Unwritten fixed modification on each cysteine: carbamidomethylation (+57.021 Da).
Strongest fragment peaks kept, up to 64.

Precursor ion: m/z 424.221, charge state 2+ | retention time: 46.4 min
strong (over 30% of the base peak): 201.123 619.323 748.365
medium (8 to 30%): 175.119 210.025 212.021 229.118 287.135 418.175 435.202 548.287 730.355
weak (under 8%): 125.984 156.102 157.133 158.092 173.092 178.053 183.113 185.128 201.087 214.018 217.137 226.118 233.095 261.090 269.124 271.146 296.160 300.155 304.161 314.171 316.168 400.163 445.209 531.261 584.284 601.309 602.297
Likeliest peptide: VEALMER
Certainty: 99%
PTMs: none | Formula: C35H62N10O12S | Calculated mass: 846.4269 Da | Intensity explained: 87% | From protein: Sestrin-2 (SESN2, P58004) | Location: 258-264 | Peptide ends: one end was not made by the enzyme | Order not fixed by the main ion series: none
Peak assignments:
175.119 y1+
304.161 y2+
435.202 y3+
548.287 y4+
619.323 y5+
748.365 y6+
229.118 b2+
300.155 b3+
158.092 y1-NH3+
287.135 y2-NH3+
418.175 y3-NH3+
531.261 y4-NH3+
601.309 y5-H2O+
602.297 y5-NH3+
730.355 y6-H2O+
201.123 a2+
157.133 int AL-CO
173.092 int EA-CO
185.128 int AL
201.087 int EA
233.095 int ME-CO
261.090 int ME
296.160 int EAL-H2O
314.171 int EAL
316.168 int ALM
445.209 int EALM

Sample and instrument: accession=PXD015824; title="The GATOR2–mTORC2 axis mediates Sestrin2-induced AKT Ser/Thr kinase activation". Sampled organism(s): Homo sapiens. Recorded for this sample: strain: HepG2; material: cell lysate; extract: anti-Flag pull-down; time: 24 h after adenovirus. The protease here was trypsin. Fragment spectra were generated by HCD and measured on Orbitrap Fusion.